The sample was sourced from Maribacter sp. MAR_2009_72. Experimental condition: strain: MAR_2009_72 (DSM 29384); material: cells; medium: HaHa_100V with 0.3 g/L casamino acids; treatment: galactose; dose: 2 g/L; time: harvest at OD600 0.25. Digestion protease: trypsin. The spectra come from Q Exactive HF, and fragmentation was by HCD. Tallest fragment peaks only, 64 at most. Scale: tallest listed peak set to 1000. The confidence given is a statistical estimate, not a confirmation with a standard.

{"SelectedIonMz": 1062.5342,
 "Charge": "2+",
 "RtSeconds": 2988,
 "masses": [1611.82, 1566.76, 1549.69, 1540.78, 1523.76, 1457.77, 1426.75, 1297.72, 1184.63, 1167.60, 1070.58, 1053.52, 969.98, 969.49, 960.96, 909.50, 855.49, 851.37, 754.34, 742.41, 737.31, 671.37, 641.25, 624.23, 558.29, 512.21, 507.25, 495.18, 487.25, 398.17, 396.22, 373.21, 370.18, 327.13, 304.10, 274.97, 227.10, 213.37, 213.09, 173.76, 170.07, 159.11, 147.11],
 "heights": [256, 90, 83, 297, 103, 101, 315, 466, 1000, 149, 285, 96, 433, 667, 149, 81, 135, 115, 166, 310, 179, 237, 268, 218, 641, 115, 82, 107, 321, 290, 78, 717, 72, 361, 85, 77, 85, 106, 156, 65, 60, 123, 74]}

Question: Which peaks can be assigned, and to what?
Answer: 147.11 is y1 | 373.21 is y3 | 487.25 is y4 | 558.29 is y5 | 671.37 is y6 | 742.41 is y7 | 855.49 is y8 | 1070.58 is y10 | 1184.63 is y11 | 1297.72 is y12 | 1426.75 is y13 | 1540.78 is y14 | 1611.82 is y15 | 969.49 is y18++ | 1566.76 is b15 | 1167.60 is y11-NH3 | 1523.76 is y14-NH3 | 960.96 is y18-NH3++ | 159.11 is a2 | 1053.52 is prec-H2O++ | 213.09 is internal-PD | 227.10 is internal-PE | 327.13 is internal-PDN | 396.22 is internal-IANP | 398.17 is internal-PDNA | 512.21 is internal-PDNAN | 641.25 is internal-PDNANE

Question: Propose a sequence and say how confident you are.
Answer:
1. SVPDNANEINTNLAIANPEK 0.99

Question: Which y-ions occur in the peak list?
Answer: y1, y3, y4, y5, y6, y7, y8, y10, y11, y12, y13, y14, y15 and y18.

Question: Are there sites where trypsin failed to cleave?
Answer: Missed cleavages: none.

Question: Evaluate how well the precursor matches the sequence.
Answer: From the calculated m/z, 1062.5320, an error of +2.1 ppm follows.

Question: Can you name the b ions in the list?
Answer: b15.